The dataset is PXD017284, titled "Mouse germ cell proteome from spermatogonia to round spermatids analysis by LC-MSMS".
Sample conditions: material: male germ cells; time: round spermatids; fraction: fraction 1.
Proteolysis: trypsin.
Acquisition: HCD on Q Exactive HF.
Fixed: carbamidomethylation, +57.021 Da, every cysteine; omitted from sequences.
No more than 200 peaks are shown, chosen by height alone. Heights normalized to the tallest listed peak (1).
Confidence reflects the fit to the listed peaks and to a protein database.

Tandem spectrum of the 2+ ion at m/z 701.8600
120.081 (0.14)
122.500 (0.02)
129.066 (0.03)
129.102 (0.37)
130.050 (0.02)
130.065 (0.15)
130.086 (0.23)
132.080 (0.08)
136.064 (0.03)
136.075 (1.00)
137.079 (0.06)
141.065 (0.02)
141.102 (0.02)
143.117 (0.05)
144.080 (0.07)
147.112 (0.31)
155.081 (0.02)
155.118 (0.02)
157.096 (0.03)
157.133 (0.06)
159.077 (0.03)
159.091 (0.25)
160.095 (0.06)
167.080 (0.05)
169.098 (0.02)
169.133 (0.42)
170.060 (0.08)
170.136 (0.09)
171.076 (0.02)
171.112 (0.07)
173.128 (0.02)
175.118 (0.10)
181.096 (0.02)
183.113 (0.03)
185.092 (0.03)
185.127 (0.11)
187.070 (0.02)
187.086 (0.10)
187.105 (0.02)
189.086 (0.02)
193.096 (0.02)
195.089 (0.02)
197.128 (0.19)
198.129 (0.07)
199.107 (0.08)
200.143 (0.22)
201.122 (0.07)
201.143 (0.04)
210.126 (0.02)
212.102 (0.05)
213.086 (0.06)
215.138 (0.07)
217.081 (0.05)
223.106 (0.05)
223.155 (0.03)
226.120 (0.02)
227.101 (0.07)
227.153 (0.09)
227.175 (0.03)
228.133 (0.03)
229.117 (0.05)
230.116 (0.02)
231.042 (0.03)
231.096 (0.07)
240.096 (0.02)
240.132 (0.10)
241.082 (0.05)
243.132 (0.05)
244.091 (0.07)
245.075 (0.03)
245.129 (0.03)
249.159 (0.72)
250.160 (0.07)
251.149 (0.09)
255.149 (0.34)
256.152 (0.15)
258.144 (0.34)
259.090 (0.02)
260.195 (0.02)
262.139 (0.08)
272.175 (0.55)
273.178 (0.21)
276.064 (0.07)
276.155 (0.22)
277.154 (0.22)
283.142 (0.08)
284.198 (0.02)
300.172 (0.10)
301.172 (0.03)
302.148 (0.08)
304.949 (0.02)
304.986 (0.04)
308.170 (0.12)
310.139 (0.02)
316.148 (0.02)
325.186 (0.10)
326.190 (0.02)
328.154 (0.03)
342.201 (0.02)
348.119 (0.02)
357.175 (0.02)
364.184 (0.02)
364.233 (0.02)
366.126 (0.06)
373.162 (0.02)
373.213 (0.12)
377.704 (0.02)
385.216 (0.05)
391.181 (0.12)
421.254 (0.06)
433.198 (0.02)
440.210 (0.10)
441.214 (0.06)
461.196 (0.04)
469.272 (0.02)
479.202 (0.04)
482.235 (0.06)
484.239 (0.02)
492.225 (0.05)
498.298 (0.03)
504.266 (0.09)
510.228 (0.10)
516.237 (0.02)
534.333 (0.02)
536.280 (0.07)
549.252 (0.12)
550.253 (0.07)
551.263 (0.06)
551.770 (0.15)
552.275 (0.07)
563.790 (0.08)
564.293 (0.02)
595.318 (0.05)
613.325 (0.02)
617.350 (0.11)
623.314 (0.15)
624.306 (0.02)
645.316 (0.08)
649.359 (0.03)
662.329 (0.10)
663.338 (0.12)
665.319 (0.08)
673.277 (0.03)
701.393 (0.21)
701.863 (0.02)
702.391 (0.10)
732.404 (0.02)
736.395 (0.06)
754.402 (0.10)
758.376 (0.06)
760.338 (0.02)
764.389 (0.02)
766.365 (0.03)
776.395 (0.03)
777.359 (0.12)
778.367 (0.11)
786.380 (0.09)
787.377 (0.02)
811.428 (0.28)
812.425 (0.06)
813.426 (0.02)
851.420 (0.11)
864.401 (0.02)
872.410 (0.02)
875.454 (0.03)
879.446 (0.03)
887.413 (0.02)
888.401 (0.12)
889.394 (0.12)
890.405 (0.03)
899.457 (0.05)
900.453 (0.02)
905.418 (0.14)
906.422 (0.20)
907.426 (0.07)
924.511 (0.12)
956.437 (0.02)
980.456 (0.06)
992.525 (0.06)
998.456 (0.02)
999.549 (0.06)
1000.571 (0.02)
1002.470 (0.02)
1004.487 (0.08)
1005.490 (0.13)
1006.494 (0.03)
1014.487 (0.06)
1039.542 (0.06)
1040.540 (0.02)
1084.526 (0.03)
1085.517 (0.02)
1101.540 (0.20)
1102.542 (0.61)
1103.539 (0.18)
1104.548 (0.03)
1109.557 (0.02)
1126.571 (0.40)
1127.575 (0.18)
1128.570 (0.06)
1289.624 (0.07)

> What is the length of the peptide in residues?
Residues: 12.

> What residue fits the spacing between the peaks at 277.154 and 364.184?
With a residue mass of 87.032, serine (S) matches the gap of 87.030.

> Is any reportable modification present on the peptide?
No.

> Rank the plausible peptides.
LYSDIGHLLDEK (prob. 0.99)

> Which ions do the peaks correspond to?
y1-H2O = 129.102, y1-NH3 = 130.086, immonium Y = 136.075, immonium Y 13C = 137.079, y1 = 147.112, a2 = 249.159, a2 13C = 250.160, y2-H2O = 258.144, y2 = 276.155, b2 = 277.154, int(IGH) = 308.170, int(SDI) = 316.148, int(LLD) = 342.201, int(YSD-H2O) = 348.119, b3 = 364.184, int(HLL) = 364.233, int(YSD) = 366.126, y6^2+ = 377.704, y3 = 391.181, int(IGHL) = 421.254, b4-H2O = 461.196, y4 = 504.266, y10^2+ = 563.790, y10^2+ 13C = 564.293, y5 = 617.350, y11^2+ = 645.316, precursor^2+ = 701.863, y6-H2O = 736.395, y6 = 754.402, a7 = 758.376, b7 = 786.380, b7 13C = 787.377, y7 = 811.428, y7 13C = 812.425, y7 13C2 = 813.426, b8 = 899.457, b8 13C = 900.453, y8 = 924.511, y9 = 1039.542, y9 13C = 1040.540, b10-H2O = 1109.557, y10 = 1126.571, y10 13C = 1127.575, y10 13C2 = 1128.570, y11 = 1289.624

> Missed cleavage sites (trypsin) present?
Zero missed sites.